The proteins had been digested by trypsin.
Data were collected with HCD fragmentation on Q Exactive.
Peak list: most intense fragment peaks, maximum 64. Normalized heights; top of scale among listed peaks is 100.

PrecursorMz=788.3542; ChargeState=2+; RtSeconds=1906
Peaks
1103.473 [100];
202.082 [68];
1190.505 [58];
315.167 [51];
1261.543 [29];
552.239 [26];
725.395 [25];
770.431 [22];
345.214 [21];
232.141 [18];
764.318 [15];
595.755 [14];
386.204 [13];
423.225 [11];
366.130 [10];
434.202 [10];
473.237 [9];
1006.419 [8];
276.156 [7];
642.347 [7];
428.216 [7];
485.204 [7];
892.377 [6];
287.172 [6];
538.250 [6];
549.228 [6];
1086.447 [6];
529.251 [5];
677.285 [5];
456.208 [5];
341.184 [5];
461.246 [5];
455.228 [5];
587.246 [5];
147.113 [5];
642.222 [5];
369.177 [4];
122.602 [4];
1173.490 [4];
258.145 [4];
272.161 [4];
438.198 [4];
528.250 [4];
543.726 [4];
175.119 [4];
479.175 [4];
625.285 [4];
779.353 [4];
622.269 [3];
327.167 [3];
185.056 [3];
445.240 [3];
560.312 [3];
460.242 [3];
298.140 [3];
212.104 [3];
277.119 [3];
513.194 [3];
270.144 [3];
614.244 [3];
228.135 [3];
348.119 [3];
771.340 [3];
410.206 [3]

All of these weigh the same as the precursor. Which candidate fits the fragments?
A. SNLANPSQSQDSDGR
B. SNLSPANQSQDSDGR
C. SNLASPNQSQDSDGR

Final answer: C, SNLASPNQSQDSDGR.

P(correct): 0.99
Matched peaks: y1+ 175.119 | b2-NH3+ 185.056 | b2+ 202.082 | PN internal 212.104 | NL internal 228.135 | y2+ 232.141 | LAS internal 272.161 | a3+ 287.172 | b3-NH3+ 298.140 | b3+ 315.167 | b4-NH3+ 369.177 | b4+ 386.204 | y4+ 434.202 | a5+ 445.240 | b5-H2O+ 455.228 | b5-NH3+ 456.208 | b5+ 473.237 | y10-NH3++ 543.726 | y5+ 549.228 | y10++ 552.239 | y11-NH3++ 587.246 | y11++ 595.755 | y12-H2O++ 622.269 | y6+ 677.285 | y7+ 764.318 | p-H2O++ 779.353 | y8+ 892.377 | y9+ 1006.419 | y10-NH3+ 1086.447 | y10+ 1103.473 | y11+ 1190.505 | y12+ 1261.543